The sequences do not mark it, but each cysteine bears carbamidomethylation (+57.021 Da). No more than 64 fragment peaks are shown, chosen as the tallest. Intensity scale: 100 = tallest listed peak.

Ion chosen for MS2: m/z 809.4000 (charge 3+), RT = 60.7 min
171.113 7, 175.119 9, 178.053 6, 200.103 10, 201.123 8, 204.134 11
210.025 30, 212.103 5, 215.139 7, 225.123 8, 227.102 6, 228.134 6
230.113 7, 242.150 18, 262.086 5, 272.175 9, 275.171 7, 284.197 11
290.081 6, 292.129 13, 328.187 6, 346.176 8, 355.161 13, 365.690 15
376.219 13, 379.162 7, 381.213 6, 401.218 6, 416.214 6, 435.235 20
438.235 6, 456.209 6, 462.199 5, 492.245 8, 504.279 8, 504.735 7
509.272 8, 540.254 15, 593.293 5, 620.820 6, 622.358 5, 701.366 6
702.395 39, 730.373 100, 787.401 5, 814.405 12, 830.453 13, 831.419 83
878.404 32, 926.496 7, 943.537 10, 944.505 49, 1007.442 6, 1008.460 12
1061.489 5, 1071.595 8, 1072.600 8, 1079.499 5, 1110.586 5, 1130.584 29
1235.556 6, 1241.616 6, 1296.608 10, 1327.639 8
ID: ISYQTSSTASAAQWLTPEQTAGK
Conf.: 0.99
Calculated mass: 2425.1761 Da | Intensity explained: 57% | Bond coverage: 11 of 22 | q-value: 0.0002 | Observed mass: 2425.178 Da
Fragment ions:
171.113 7 = n/a, 175.119 9 = n/a, 178.053 6 = n/a, 200.103 10 = int AQ, 201.123 8 = b2, 204.134 11 = y2
210.025 30 = n/a, 212.103 5 = int QT-H2O, 215.139 7 = int LT, 225.123 8 = n/a, 227.102 6 = int PE, 228.134 6 = n/a
230.113 7 = int QT, 242.150 18 = n/a, 262.086 5 = n/a, 272.175 9 = n/a, 275.171 7 = y3, 284.197 11 = n/a
290.081 6 = n/a, 292.129 13 = int YQ, 328.187 6 = n/a, 346.176 8 = b3-H2O, 355.161 13 = int PEQ, 365.690 15 = y7++
376.219 13 = y4, 379.162 7 = int SYQ, 381.213 6 = n/a, 401.218 6 = int WLT, 416.214 6 = y8++, 435.235 20 = n/a
438.235 6 = n/a, 456.209 6 = int TPEQ, 462.199 5 = n/a, 492.245 8 = b4, 504.279 8 = y5, 504.735 7 = n/a
509.272 8 = n/a, 540.254 15 = n/a, 593.293 5 = b5, 620.820 6 = y11-H2O++, 622.358 5 = n/a, 701.366 6 = n/a
702.395 39 = n/a, 730.373 100 = y7, 787.401 5 = n/a, 814.405 12 = n/a, 830.453 13 = n/a, 831.419 83 = y8
878.404 32 = n/a, 926.496 7 = y9-H2O, 943.537 10 = n/a, 944.505 49 = y9, 1007.442 6 = n/a, 1008.460 12 = b10-H2O
1061.489 5 = n/a, 1071.595 8 = n/a, 1072.600 8 = n/a, 1079.499 5 = b11-H2O, 1110.586 5 = n/a, 1130.584 29 = y10
1235.556 6 = n/a, 1241.616 6 = y11-NH3, 1296.608 10 = b13, 1327.639 8 = n/a
Probable second peptide in the scan: CEGCLCNVIAGYAK, 2+, precursor 807.86. Ions: 290.081 [b2] | 381.213 [y3] | 438.235 [y4] | 509.272 [y5] | 622.358 [y6]

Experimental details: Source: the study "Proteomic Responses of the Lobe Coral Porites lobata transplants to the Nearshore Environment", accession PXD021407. The sample was sourced from Porites lobata. Reciprocal transplant experiment with lobe coral colonies from a polluted nearshore site and a less polluted offshore site, testing whether the populations are locally adapted. Fragments of three colonies per population were back- or cross-transplanted for 30 days (4 origin-by-site treatments) and the coral host proteome was compared. The sample: material: coral fragment; extract: host S9 post-mitochondrial protein fraction, tryptic digest. Peptides were produced with trypsin as the protease. Instrument: Q Exactive; fragmentation: HCD.